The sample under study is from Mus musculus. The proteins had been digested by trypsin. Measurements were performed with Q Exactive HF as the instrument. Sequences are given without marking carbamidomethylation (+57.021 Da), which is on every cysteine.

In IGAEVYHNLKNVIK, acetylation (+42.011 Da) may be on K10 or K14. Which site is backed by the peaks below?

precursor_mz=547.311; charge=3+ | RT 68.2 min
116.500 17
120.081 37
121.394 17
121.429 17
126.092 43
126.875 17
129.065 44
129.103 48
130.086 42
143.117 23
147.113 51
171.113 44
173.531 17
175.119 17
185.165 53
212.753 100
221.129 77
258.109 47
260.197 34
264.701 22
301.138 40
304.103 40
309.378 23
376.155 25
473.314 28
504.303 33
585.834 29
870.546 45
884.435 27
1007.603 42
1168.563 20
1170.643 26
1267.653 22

When tested against y1 at 147.113, y2 at 260.197 and y4 at 473.314, the placement at K10 holds and the placement at K14 does not. The answer is K10, corresponding to IGAEVYHNLK(ac)NVIK.

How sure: 0.99
Peak identities: imm. K(ac)-NH3 at 126.092, y1-H2O at 129.103, y1-NH3 at 130.086, a2 at 143.117, y1 at 147.113, b2 at 171.113, internal-GAE at 258.109, y2 at 260.197, y4 at 473.314, y8^2 at 504.303, y9^2 at 585.834, y7 at 870.546, b8 at 884.435, y8 at 1007.603, y9 at 1170.643